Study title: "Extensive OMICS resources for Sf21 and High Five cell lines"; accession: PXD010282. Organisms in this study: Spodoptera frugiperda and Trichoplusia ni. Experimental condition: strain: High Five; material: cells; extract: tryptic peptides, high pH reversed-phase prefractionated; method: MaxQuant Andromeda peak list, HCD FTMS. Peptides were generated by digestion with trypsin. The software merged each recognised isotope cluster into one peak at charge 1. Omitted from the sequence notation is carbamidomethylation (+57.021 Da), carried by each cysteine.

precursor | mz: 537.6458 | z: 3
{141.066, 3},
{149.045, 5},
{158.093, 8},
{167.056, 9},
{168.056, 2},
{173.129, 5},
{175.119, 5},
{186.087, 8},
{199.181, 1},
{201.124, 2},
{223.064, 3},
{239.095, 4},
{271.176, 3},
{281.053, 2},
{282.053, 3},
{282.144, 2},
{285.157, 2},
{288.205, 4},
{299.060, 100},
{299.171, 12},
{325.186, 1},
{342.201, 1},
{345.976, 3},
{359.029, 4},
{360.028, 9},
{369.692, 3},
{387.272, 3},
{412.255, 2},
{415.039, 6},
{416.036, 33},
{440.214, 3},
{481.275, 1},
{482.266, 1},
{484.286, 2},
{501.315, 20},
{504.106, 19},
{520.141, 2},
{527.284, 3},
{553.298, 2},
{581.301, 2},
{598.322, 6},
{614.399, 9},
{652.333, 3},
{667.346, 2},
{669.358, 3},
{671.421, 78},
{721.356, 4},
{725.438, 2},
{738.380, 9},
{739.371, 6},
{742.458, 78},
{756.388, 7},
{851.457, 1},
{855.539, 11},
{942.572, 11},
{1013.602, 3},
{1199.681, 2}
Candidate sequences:
1) NALLDAASIAGLNVLR 99%
Mods: none; Molecular formula: C70H123N21O22; Intensity explained: 58%; Cleavages seen: 14 of 15; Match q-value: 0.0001; Protein's organism: Trichoplusia ni; Neutral mass: 1609.916 Da
Marked peaks:
mz,ion
175.12,y1+
288.21,y2+
387.27,y3+
501.32,y4+
614.40,y5+
671.42,y6+
742.46,y7+
855.54,y8+
942.57,y9+
1013.60,y10+
1199.68,y12+
186.09,b2+
299.17,b3+
412.26,b4+
527.28,b5+
598.32,b6+
669.36,b7+
756.39,b8+
484.29,y4-NH3+
725.44,y7-NH3+
282.14,b3-NH3+
652.33,b7-NH3+
738.38,b8-H2O+
739.37,b8-NH3+
851.46,b9-H2O+
158.09,a2+
271.18,a3+
173.13,int SI-CO
201.12,int SI
285.16,int GLN
342.20,int LLD